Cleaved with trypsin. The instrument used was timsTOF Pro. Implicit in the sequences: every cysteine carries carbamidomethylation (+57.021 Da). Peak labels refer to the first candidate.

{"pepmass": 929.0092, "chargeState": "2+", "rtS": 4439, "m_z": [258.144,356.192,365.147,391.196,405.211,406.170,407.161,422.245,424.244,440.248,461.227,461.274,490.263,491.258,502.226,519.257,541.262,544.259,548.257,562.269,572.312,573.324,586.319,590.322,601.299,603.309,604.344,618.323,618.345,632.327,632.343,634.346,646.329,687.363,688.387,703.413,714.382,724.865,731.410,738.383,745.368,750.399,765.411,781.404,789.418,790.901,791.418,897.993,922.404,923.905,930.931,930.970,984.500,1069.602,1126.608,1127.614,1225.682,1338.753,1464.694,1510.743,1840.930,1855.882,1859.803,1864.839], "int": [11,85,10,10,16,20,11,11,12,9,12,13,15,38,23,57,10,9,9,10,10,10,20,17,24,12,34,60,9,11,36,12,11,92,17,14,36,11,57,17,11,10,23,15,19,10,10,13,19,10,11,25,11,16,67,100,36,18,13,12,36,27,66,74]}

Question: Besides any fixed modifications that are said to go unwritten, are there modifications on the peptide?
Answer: Modifications to report: none.

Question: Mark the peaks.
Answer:
m/z 258.144: y2-NH3
m/z 356.192: b3
m/z 391.196: NYI internal
m/z 406.170: QNY internal
m/z 440.248: PQIT internal
m/z 461.274: y4
m/z 490.263: NYIV internal
m/z 491.258: a4
m/z 502.226: b4-NH3
m/z 519.257: b4
m/z 541.262: PEVSQ internal
m/z 572.312: y5-H2O
m/z 590.322: y5
m/z 604.344: y11-H2O²⁺
m/z 632.343: b5
m/z 687.363: y6
m/z 703.413: a6
m/z 714.382: b6-NH3
m/z 731.410: b6
m/z 1069.602: b9
m/z 1126.608: y10
m/z 1225.682: y11
m/z 1338.753: y12

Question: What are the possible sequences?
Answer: IQNYIVPQITPEVSQK, 99%

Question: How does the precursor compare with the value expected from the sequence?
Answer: The m/z should be 929.0095 in theory, so the error is -0.3 ppm.

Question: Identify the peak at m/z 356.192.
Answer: The identity of the m/z 356.192 peak is b3: the first 3 residues (IQN), charge 1+.

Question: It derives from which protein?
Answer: Splicing factor U2AF 59 kDa subunit (prp2, P36629), residues 280 to 295.

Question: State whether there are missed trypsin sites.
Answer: Missed cleavages: none.